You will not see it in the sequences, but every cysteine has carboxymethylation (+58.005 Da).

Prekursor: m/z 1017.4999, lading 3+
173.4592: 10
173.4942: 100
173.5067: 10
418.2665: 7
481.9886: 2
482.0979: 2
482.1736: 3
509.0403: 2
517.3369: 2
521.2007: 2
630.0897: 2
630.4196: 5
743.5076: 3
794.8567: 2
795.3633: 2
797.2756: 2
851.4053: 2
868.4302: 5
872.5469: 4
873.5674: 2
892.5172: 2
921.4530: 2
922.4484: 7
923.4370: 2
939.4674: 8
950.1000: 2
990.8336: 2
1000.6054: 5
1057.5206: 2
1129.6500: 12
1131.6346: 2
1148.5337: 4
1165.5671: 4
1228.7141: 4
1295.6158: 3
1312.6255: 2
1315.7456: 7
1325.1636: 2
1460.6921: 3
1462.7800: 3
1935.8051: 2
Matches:
1. QFAAIHAEAPEFM(+15.99)EM(+15.99)SVEQEILVTGIK (prob. 0.99)
Modifications: oxidation on M13 and oxidation on M15
Mass error: +0.1 ppm
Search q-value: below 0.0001
Ion assignments:
mz,ion
418.2665,y4
517.3369,y5
630.4196,y6
743.5076,y7
794.8567,b14²⁺
795.3633,b14²⁺+i
851.4053,b8-NH3
868.4302,b8
872.5469,y8
921.4530,b9-H2O
922.4484,b9-NH3
939.4674,b9
1000.6054,y9
1129.6500,y10
1148.5337,b11-NH3
1165.5671,b11
1228.7141,y11
1295.6158,b12-NH3
1312.6255,b12
1315.7456,y12
1462.7800,y13

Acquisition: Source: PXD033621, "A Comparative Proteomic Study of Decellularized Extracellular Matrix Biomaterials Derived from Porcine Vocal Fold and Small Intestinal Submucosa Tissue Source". Source organism: Sus scrofa. Conditions of this sample: material: vocal fold; treatment: native (not decellularized). Proteins were digested with trypsin. Instrument = Orbitrap Fusion.